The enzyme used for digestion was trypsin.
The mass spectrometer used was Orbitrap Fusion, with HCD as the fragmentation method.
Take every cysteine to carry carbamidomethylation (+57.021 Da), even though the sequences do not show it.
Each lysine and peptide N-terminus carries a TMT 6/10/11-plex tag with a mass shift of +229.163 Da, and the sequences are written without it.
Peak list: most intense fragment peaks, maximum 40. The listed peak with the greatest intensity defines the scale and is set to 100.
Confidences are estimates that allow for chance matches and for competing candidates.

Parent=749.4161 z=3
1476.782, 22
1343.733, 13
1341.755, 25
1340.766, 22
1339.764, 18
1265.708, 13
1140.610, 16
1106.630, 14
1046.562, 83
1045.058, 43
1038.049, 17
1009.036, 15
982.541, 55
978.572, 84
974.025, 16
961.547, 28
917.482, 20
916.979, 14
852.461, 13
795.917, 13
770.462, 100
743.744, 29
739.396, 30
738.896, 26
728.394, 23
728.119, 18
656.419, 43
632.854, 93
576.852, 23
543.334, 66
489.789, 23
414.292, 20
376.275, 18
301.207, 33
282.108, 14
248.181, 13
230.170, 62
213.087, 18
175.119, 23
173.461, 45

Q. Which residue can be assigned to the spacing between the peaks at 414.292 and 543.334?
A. gap=129.042; residue=glutamate (E); residue mass=129.043

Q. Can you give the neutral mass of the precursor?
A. Result 2245.226 Da; calc: (m/z − 1.00728) × 3.

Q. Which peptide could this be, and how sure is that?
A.
- AIEINPDSAQPYKWR, probability 0.99

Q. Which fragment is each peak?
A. 175.119 (y1), 978.572 (y5), 489.789 (y5^2), 1106.630 (y6), 632.854 (y8^2), 1476.782 (y10), 738.896 (y10^2), 795.917 (y11^2), 852.461 (y12^2), 916.979 (y13^2), 301.207 (b1), 414.292 (b2), 543.334 (b3), 656.419 (b4), 770.462 (b5), 982.541 (b7), 1140.610 (b9), 961.547 (y5-NH3), 743.744 (precursor-NH3^3), 213.087 (int(PD)), 230.170 (intact tag), 739.396 (y10^2 iso1), 917.482 (y13^2 iso1)

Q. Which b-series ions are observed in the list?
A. b1, b2, b3, b4, b5, b7 and b9.

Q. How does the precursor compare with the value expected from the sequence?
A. The computed m/z is 749.4160; the error is therefore +0.2 ppm.

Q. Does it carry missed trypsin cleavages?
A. It contains 1, located after K13.